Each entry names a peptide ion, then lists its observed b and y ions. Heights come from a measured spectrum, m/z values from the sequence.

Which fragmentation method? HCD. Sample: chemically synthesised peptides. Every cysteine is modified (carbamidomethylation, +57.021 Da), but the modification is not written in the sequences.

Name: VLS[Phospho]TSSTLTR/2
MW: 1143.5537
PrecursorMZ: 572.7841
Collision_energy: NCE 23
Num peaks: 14
175.1190 6 y1
213.1598 57 b2
276.1666 6 y2
380.1581 14 b3
389.2507 4 y3
466.7079 2 y8^2
490.2984 10 y4
523.2499 38 y9^2
577.3304 23 y5
655.2698 2 b6
664.3624 34 y6
765.4101 27 y7
932.4084 100 y8
1045.4926 3 y9

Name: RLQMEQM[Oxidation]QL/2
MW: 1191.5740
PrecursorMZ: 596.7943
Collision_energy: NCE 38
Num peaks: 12
132.1019 11 y1
260.1605 5 y2
270.1924 12 b2
329.6707 7 b5^2
398.2510 42 b3
407.1959 3 y3
467.2177 4 b7^2
529.2915 44 b4
658.3341 100 b5
786.3927 93 b6
933.4281 15 b7
1061.4867 2 b8

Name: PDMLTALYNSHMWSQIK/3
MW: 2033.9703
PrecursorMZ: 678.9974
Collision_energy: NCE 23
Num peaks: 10
213.0870 50 b2
344.1275 38 b3
457.2115 25 b4
647.3058 12 y10^2
703.8479 25 y11^2
739.3665 38 y12^2
789.8903 100 y13^2
846.4323 38 y14^2
911.9526 50 y15^2
969.4661 25 y16^2

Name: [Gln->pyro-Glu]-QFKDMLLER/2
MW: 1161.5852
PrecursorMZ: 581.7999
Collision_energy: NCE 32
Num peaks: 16
175.1190 29 y1
259.1077 3 b2
304.1616 20 y2
387.2027 6 b3
417.2456 43 y3
452.7497 33 y7^2
502.2296 43 b4
526.2839 2 y8^2
530.3297 43 y4
633.2701 13 b5
661.3702 64 y5
746.3542 7 b6
776.3971 100 y6
859.4382 3 b7
904.4921 8 y7
988.4808 1 b8

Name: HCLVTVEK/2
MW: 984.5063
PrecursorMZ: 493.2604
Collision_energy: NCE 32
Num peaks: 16
147.1128 87 y1
255.6283 2 b4^2
276.1554 52 y2
298.0968 100 b2
306.1521 11 b5^2
375.2238 20 y3
411.1809 33 b3
424.7310 3 y7^2
476.2715 34 y4
510.2493 49 b4
575.3399 19 y5
611.2970 49 b5
688.4240 53 y6
710.3654 34 b6
839.4080 26 b7
848.4546 89 y7

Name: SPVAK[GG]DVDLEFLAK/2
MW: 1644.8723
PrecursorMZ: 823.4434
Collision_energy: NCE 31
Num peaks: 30
147.1128 28 y1
185.0921 60 b2
218.1499 50 y2
284.1605 72 b3
331.2340 27 y3
355.1976 43 b4
478.3024 34 y4
520.2745 2 b9^2
584.7958 6 b10^2
597.3355 32 b5
607.3450 17 y5
646.3483 15 y10^2
658.3301 8 b11^2
681.8668 36 y11^2
712.3624 15 b6
720.4291 28 y6
731.4010 9 y12^2
779.9274 42 y13^2
811.4308 14 b7
835.4560 37 y7
926.4578 9 b8
934.5244 33 y8
1039.5419 7 b9
1049.5514 100 y9
1168.5845 16 b10
1291.6892 46 y10
1315.6528 9 b11
1362.7263 63 y11
1428.7369 5 b12
1461.7948 16 y12

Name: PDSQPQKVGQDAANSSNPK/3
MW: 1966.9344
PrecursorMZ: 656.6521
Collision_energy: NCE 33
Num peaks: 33
147.1128 3 y1
213.0870 40 b2
244.1656 35 y2
300.1190 21 b3
358.2085 6 y3
428.1776 34 b4
440.7298 4 b8^2
445.2405 5 y4
525.2303 2 b5
532.2725 9 y5
533.2698 3 b10^2
590.7833 5 b11^2
626.3018 1 b12^2
646.3155 19 y6
653.2889 8 b6
658.3337 20 y13^2
717.3526 23 y7
718.8419 2 b14^2
722.3630 4 y14^2
770.8893 100 y15^2
781.3839 5 b7
788.3897 22 y8
878.4346 17 y17^2
880.4523 3 b8
903.4166 20 y9
935.9481 20 y18^2
937.4738 2 b9
1031.4752 5 y10
1065.5323 2 b10
1088.4967 38 y11
1187.5651 16 y12
1315.6600 5 y13
1540.7714 1 y15

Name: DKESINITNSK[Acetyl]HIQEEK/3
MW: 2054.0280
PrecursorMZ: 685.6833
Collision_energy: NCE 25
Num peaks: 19
147.1128 9 y1
244.1292 17 b2
276.1554 16 y2
373.1718 18 b3
460.2038 4 b4
520.7722 6 y8^2
533.2566 7 y4
577.7936 13 y9^2
628.3175 21 y10^2
646.3406 6 y5
684.8595 17 y11^2
705.3546 6 b12^2
741.8810 23 y12^2
783.3995 9 y6
798.4230 15 y13^2
841.9390 56 y14^2
890.4472 23 b15^2
906.4603 100 y15^2
954.9685 7 b16^2

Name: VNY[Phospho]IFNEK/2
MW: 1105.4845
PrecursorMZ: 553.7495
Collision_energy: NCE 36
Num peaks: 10
147.1128 21 y1
214.1186 38 b2
276.1554 24 y2
390.1983 60 y3
457.1483 53 b3
537.2667 100 y4
570.2324 5 b4
650.3508 48 y5
893.3804 48 y6
1007.4234 51 y7